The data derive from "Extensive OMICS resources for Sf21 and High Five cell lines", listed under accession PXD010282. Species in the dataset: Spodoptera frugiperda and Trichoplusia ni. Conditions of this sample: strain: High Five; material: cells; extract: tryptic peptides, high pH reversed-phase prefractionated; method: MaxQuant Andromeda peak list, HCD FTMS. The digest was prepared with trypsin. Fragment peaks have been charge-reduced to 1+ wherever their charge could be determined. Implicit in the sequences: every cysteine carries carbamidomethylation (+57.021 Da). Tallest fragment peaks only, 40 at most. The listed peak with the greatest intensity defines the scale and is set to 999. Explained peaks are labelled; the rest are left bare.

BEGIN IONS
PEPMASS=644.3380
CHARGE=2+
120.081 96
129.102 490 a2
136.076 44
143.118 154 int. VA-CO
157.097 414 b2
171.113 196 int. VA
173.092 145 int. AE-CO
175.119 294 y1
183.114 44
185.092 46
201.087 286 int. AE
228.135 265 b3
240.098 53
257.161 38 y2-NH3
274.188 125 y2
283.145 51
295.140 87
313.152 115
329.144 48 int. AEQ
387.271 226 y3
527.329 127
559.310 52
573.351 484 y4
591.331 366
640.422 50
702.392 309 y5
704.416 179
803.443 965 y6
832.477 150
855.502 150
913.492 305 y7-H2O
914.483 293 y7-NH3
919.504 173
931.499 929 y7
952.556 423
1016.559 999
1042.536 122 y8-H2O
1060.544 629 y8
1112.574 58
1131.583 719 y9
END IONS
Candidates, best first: {"GVAEQTEWLVR": 0.99}
Modified residues: none; Elemental formula: C57H90N16O18; Theoretical neutral mass: 1286.6619 Da; Precursor error: -0.4 ppm; Explained intensity: 70%; Backbone bonds with an ion: 9 of 10